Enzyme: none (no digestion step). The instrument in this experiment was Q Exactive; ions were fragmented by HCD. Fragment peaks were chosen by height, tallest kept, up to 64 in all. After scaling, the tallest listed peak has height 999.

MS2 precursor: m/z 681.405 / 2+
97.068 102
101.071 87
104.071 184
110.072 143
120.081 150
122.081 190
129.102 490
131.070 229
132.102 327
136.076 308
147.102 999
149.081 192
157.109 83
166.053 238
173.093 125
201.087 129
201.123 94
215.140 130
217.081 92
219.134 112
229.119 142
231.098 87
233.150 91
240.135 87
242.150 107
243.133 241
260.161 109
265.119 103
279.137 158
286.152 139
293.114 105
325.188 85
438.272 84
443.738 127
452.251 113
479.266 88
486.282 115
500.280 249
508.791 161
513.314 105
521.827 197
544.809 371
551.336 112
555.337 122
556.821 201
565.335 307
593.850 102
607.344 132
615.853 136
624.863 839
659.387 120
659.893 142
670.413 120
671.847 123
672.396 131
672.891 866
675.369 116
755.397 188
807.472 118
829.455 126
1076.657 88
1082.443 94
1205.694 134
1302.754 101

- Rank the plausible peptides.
  REIRHPNIITL, almost certain, 99%

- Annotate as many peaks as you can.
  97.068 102 unknown
101.071 87 unknown
104.071 184 unknown
110.072 143 imm H
120.081 150 unknown
122.081 190 unknown
129.102 490 unknown
131.070 229 unknown
132.102 327 y1+
136.076 308 unknown
147.102 999 unknown
149.081 192 unknown
157.109 83 unknown
166.053 238 unknown
173.093 125 unknown
201.087 129 unknown
201.123 94 unknown
215.140 130 y2-H2O+
217.081 92 unknown
219.134 112 unknown
229.119 142 unknown
231.098 87 unknown
233.150 91 y2+
240.135 87 unknown
242.150 107 unknown
243.133 241 unknown
260.161 109 unknown
265.119 103 unknown
279.137 158 unknown
286.152 139 b2+
293.114 105 unknown
325.188 85 internal PNI
438.272 84 internal PNII
443.738 127 b7-NH3++
452.251 113 b7++
479.266 88 unknown
486.282 115 unknown
500.280 249 b8-NH3++
508.791 161 b8++
513.314 105 unknown
521.827 197 unknown
544.809 371 unknown
551.336 112 unknown
555.337 122 b4+
556.821 201 b9-NH3++
565.335 307 b9++
593.850 102 unknown
607.344 132 b10-NH3++
615.853 136 b10++
624.863 839 unknown
659.387 120 unknown
659.893 142 unknown
670.413 120 y6+
671.847 123 unknown
672.396 131 parent-H2O++
672.891 866 parent-NH3++
675.369 116 b5-NH3+
755.397 188 unknown
807.472 118 y7+
829.455 126 unknown
1076.657 88 y9+
1082.443 94 unknown
1205.694 134 y10+
1302.754 101 unknown